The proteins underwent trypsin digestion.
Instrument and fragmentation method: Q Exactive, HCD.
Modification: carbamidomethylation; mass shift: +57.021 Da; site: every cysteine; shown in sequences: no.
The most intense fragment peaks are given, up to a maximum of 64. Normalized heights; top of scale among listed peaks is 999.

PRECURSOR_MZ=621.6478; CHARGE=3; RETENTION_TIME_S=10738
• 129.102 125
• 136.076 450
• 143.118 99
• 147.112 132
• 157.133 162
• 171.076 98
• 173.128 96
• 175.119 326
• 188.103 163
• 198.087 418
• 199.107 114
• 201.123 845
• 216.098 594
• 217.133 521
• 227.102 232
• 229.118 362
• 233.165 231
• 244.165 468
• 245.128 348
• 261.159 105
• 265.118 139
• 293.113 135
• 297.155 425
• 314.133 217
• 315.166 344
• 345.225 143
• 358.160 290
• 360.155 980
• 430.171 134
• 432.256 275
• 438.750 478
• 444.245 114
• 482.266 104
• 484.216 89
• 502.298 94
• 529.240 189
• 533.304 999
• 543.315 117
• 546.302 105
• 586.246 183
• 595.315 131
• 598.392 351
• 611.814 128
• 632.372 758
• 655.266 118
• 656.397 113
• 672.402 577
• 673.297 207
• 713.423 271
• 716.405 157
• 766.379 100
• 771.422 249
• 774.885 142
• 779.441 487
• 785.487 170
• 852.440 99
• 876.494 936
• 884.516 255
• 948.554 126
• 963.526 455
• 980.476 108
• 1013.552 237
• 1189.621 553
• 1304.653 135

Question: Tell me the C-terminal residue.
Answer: Arginine [R].

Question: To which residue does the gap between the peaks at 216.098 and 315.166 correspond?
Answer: Observed 99.068, residue mass 99.068, matched to valine (V).

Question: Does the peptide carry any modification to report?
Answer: No.

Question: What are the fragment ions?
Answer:
y1 +R: 175.119
y3 +GL: 345.225
y4 +S: 432.256
y5 +T: 533.304
y6 +V: 632.372
y7 +F: 779.441
y8 +P: 876.494
y8^2: 438.750
y9 +S: 963.526
y9^2: 482.266
y11 +PE: 1189.621
y11^2: 595.315
y12 +D: 1304.653
y14^2 +PF: 774.885
b2 +NT: 216.098
b3 +V: 315.166
y14-NH3^2: 766.379
b2-H2O: 198.087
b3-H2O: 297.155
a2: 188.103
int. TV-CO: 173.128
int. PE-CO: 199.107
int. TV: 201.123
int. PF-CO: 217.133
int. PE: 227.102
int. PF: 245.128
int. PES: 314.133
int. PFD: 360.155

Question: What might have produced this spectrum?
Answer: NTVPFDPESPFVTSGLR
Assignment confidence: 0.99

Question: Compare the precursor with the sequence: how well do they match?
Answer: m/z (calc) = 621.6476; error = +0.3 ppm.

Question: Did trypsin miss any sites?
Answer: It has none.

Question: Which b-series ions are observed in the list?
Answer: b2 and b3.

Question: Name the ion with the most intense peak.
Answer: m/z 533.304: y5, the last 5 residues (TSGLR), charge 1+.